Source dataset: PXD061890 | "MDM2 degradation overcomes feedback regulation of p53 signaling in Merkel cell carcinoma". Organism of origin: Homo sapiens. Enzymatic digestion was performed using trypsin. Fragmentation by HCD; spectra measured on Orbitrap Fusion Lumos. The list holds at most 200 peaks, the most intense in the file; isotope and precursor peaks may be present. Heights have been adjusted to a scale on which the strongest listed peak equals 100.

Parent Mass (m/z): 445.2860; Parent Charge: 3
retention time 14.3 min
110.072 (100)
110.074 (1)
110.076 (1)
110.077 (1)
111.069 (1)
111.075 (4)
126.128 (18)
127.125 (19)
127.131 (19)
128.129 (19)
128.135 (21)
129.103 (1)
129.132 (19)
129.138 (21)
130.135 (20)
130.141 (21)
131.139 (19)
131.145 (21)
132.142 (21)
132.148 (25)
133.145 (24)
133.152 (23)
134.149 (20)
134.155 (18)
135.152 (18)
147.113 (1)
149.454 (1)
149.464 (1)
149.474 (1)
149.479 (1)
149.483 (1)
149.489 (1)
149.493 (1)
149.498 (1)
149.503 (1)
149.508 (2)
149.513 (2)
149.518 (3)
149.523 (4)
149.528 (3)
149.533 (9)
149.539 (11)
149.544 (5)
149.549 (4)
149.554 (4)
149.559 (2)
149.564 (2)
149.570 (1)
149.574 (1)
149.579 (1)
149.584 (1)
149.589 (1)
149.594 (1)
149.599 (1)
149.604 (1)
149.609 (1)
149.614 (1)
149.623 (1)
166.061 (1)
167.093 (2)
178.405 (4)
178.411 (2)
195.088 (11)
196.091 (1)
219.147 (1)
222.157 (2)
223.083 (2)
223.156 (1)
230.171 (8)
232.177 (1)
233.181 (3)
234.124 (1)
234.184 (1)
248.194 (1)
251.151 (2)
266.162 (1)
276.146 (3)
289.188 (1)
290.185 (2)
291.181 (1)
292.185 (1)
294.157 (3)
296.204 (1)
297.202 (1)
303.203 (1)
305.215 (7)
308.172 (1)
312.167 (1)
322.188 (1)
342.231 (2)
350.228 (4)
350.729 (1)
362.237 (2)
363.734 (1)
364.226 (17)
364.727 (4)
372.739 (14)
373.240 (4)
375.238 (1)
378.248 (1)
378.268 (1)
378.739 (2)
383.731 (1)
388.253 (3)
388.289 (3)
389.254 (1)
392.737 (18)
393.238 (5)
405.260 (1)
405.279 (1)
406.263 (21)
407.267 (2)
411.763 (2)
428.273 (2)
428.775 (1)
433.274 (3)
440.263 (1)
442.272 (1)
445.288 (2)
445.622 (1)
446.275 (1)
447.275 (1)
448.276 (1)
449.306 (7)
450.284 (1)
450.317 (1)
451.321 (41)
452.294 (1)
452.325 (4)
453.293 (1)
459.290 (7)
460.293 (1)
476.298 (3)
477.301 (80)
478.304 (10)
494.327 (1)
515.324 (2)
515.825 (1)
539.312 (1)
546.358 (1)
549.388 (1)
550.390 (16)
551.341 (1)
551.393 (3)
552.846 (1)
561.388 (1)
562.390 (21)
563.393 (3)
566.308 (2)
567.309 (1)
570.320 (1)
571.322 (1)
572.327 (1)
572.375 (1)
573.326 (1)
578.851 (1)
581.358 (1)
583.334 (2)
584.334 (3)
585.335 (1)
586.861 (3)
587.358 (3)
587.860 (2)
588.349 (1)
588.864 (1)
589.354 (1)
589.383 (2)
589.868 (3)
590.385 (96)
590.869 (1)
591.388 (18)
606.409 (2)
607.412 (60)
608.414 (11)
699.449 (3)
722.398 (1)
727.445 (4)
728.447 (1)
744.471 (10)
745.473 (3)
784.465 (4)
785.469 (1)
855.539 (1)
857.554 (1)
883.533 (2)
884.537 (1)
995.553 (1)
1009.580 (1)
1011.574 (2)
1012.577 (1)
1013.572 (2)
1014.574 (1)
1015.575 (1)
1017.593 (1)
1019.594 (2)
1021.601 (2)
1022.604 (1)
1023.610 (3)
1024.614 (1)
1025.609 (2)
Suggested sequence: [TMTpro]-TALHGVK[TMTpro] (99%)
Molecular formula: C48[13C]14H106N12[15N]4O15
Calculated mass: 1332.8375 Da
Precursor mass error: -1.0 ppm
Share of listed intensity explained: 82%
Cleavages seen: 6 of 6
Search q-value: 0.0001
Source protein: Apoptotic chromatin condensation inducer in the nucleus (ACIN1, Q9UKV3)
Location: 1067-1073
Organism: Homo sapiens
Residues the ladder does not order: none
Assigned peaks: 110.072 imm(H), 590.385 b3, 477.301 b2, 607.412 y3, 451.321 y1, 132.148 reporter, 133.145 reporter, 133.152 reporter, 128.135 reporter, 132.142 reporter, 131.145 reporter, 130.141 reporter, 406.263 b1, 129.138 reporter, 562.390 a3, 134.149 reporter, 130.135 reporter, 131.139 reporter, 127.131 reporter, 128.129 reporter, 129.132 reporter, 127.125 reporter, 134.155 reporter, 135.152 reporter, 591.388 b3 iso1, 392.737 b5^2+, 126.128 reporter, 364.226 b4^2+, 550.390 y2, 372.739 y4^2+, 195.088 int(HG), 608.414 y3 iso1, 744.471 y4, 478.304 b2 iso1, 459.290 b2-18, 449.306 a2, 305.215 tag ion, 393.238 b5^2+ iso1, 364.727 b4^2+ iso1, 452.325 y1 iso1, 784.465 b5, 373.240 y4^2+ iso1, 727.445 b4, 563.393 a3 iso1, 294.157 int(HGV), 699.449 a4, 551.393 y2 iso1, 745.473 y4 iso1, 407.267 b1 iso1, 167.093 int(HG-28), 445.288 precursor^3+, 883.533 b6, 251.151 int(LH), 378.268 a1, 442.272 b6^2+, 445.622 precursor^3+ iso1, 855.539 a6, 785.469 b5 iso1, 572.375 b3-18, 857.554 y5, 322.188 int(ALH), 308.172 int(LHG), 223.156 int(LH-28), 460.293 b2-18 iso1, 383.731 b5-18^2+, 728.447 b4 iso1, 196.091 int(HG) iso1, 884.537 b6 iso1